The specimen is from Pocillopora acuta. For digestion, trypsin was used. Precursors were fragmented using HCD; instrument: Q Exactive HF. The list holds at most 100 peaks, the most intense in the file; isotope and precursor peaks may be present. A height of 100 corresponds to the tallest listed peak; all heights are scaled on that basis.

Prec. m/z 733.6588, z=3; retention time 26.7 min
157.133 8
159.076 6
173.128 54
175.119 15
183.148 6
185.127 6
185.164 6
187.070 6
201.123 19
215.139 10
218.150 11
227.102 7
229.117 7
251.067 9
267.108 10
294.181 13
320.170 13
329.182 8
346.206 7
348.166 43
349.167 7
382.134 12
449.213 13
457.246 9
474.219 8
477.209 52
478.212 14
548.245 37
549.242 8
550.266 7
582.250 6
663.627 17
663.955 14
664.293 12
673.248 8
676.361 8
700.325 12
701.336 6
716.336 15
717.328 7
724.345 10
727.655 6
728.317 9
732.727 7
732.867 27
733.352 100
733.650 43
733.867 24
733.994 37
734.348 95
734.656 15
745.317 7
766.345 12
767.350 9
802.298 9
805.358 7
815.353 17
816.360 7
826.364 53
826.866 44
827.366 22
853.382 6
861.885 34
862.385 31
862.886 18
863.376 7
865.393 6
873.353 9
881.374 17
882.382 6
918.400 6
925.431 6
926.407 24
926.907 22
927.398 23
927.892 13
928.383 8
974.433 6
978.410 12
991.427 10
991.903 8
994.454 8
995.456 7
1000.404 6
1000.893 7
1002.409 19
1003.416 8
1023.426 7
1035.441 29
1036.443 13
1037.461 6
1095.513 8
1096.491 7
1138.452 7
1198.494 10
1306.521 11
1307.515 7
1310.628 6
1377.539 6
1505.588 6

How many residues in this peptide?
Residues: 19.

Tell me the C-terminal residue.
Lysine, symbol K.

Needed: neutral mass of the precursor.
2197.955 Da, from (m/z − 1.00728) × 3.

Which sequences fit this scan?
(-17.03)-QVHEAPAMTLDRDMC(+57.02)DQAK (confident, 99%)

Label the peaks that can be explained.
mz,ion
201.123,y2-NH3
218.150,y2
320.170,a3
329.182,y3-NH3
346.206,y3
348.166,b3
349.167,b3 isotope
449.213,a4
477.209,b4
478.212,b4 isotope
548.245,b5
663.627,y17+++
716.336,b7
724.345,b13++
727.655,precursor-H2O+++
826.364,y14++
826.866,y14++ isotope
827.366,y14++ 2nd isotope
853.382,y15-NH3++
861.885,y15++
862.385,y15++ isotope
862.886,y15++ 2nd isotope
926.407,y16++
926.907,y16++ isotope
991.427,b17++
1023.426,y8
1138.452,y9
Further peaks fit a co-eluting peptide: TVDEHYQEYGYDNEYFK/3 at m/z 733.98, with y2 294.181, y3 457.246, b5 582.250, y5 700.325, b6 745.317, y6 815.353, y8 1035.441